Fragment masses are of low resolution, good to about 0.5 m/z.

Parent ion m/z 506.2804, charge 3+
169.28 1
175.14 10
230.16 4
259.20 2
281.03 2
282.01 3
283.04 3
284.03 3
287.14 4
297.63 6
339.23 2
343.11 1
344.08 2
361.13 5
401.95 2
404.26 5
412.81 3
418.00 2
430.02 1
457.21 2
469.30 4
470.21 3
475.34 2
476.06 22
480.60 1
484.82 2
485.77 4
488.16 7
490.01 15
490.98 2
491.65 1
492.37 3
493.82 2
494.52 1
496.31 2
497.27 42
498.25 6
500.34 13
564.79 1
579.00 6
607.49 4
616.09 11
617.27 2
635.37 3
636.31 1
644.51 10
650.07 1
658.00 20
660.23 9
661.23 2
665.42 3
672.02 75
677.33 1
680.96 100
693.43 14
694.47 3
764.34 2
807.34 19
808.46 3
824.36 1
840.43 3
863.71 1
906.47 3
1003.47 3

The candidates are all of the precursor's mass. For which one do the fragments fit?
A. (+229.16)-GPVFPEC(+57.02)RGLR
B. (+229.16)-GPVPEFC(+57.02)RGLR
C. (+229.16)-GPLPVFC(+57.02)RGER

C fits best.

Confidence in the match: 0.99
Assignments: 672.02 b10(2+) | 497.27 b3 | 807.34 y6-NH3 | 693.43 b5 | 500.34 prec-H2O(3+) | 616.09 y10(2+) | 175.14 y1 | 660.23 y5-NH3 | 498.25 b3 M+1 | 579.00 b8(2+) | 361.13 y3 | 469.30 a3 | 808.46 y6-NH3 M+1 | 694.47 b5 M+1 | 840.43 b6 | 412.81 y6(2+) | 1003.47 y8-NH3 | 661.23 y5-NH3 M+1 | 824.36 y6